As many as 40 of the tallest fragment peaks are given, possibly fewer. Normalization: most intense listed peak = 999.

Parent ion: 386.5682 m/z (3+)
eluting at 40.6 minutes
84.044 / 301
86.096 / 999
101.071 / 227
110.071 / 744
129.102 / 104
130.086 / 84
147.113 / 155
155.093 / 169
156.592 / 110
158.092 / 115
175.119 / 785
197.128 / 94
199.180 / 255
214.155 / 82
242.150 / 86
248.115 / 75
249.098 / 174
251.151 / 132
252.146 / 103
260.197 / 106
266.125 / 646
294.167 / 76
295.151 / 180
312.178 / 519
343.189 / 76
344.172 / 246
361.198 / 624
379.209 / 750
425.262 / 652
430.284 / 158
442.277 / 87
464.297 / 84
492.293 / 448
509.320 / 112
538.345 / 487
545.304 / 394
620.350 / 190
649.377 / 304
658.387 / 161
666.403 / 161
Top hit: HQLLQLLHR (99%)
Precursor mass error: -0.1 ppm
Bond coverage: 7 of 8
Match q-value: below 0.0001
Protein: GYF domain-containing protein (TGME49_298610, A0A125YK80)
Observed mass: 1156.683 Da
Stretches of unproven order: H1-Q2
Assigned peaks: 84.04 imm(Q-NH3) | 86.10 imm(L/I) | 101.07 imm(Q) | 110.07 imm(H) | 156.59 y2++ | 158.09 y1-NH3 | 175.12 y1 | 214.16 int QL-CO | 242.15 int QL | 248.12 b2-H2O | 249.10 b2-NH3 | 251.15 int LH | 266.13 b2 | 294.17 y2-H2O | 295.15 y2-NH3 | 312.18 y2 | 361.20 b3-H2O | 379.21 b3 | 425.26 y3 | 464.30 a4 | 492.29 b4 | 538.35 y4 | 620.35 b5 | 649.38 y5-NH3 | 666.40 y5

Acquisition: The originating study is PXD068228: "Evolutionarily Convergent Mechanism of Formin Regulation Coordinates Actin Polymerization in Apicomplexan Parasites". Sample origin: Toxoplasma gondii ME49. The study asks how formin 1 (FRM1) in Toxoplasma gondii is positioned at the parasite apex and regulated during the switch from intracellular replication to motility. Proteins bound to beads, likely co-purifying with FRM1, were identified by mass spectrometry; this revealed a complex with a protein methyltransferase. Enzymatic digestion was performed using trypsin. Mass spectrometer: Orbitrap Eclipse.